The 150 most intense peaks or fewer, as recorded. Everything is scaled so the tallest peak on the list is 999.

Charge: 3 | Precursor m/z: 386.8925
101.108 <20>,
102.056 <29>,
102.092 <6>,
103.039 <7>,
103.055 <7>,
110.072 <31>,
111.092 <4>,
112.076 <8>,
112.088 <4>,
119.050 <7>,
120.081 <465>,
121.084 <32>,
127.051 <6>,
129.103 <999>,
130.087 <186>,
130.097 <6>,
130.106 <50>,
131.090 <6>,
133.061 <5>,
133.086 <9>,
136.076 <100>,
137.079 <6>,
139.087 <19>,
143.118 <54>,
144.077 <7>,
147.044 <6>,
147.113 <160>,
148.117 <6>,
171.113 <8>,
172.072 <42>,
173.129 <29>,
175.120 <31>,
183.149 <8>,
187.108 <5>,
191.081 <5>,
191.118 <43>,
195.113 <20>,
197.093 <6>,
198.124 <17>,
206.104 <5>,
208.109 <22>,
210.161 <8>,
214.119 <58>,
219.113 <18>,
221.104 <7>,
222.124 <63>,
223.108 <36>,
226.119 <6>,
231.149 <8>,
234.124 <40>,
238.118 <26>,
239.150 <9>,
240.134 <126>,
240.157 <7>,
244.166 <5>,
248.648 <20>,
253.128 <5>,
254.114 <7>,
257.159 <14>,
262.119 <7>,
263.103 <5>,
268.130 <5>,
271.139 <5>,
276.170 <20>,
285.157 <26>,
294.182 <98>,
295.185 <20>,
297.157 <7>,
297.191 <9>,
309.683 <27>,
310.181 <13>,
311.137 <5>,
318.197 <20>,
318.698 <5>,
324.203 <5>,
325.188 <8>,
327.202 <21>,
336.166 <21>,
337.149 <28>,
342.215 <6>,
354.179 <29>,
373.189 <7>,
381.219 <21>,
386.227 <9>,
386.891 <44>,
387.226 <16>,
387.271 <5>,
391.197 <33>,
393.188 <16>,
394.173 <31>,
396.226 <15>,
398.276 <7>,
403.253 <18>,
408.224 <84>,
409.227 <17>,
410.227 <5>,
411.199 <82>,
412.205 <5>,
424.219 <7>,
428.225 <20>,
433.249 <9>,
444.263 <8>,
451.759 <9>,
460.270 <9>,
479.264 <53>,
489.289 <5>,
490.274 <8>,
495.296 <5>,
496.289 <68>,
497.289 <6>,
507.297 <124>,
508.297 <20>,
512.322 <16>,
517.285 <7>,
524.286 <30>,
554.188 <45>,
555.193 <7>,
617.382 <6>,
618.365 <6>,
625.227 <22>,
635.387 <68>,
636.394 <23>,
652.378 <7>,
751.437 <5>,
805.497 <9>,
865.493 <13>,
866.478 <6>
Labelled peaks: 147.113: y_1 +K; 294.182: y_2 +F; 408.224: y_3 +N; 507.297: y_4 +V; 635.387: y_5 +K; 318.197: y_5(2+); 805.497: y_7 +GI; 403.253: y_7(2+); 460.270: y_8(2+) +N; 240.134: b_2 +[Gln->pyro-Glu]-QK; 354.179: b_3 +N; 411.199: b_4 +G; 206.104: b_4(2+); 524.286: b_5 +I; 652.378: b_6 +K; 751.437: b_7 +V; 865.493: b_8 +N; 433.249: b_8(2+); 129.103: y_1-H2O; 130.087: y_1-NH3; 276.170: y_2-H2O; 391.197: y_3-NH3; 490.274: y_4-NH3; 618.365: y_5-NH3; 309.683: y_5-NH3(2+); 451.759: y_8-NH3(2+); 222.124: b_2-H2O; 223.108: b_2-NH3; 336.166: b_3-H2O; 337.149: b_3-NH3; 393.188: b_4-H2O; 394.173: b_4-NH3; 496.289: a_5; 381.219: p-NH3(3+); 386.891: p(3+); 143.118: int(GI-CO); 144.077: int(NG-CO); 171.113: int(GI); 172.072: int(NG); 214.119: int(VN); 234.124: int(NF-CO); 262.119: int(NF); 285.157: int(NGI); 342.215: int(KVN); 398.276: int(GIKV); 101.108: K immonium; 120.081: F immonium; 121.084: F immonium 13C; 130.106: y_1-H2O 13C; 131.090: y_1-NH3 13C; 148.117: y_1 13C; 295.185: y_2 13C; 318.698: y_5(2+) 13C; 387.226: p(3+) 13C; 409.227: y_3 13C; 410.227: y_3 13C2; 412.205: b_4 13C; 497.289: a_5 13C; 508.297: y_4 13C; 636.394: y_5 13C
Candidate peptides:
  [Gln->pyro-Glu]-QKNGIKVNFK - confident
Chemical formula: C53H87N15O14 | Share of listed intensity explained: 79% | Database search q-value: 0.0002 | Source protein: Green fluorescent protein (GFP, P42212) | Position in protein: 157-166 | Precursor neutral mass: 1157.656 Da | Order taken from the database: Q1-K2

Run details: Source species: Homo sapiens. Experimental condition: strain: HEK293T; material: cell lysate; genotype: transient expression of GFP; treatment: GFP bait (control); medium: DMEM with 10% fetal bovine serum; extract: GFP-Trap pulldown. The protein sample was treated with trypsin for digestion. Fragmentation by HCD; spectra measured on Orbitrap Fusion Lumos.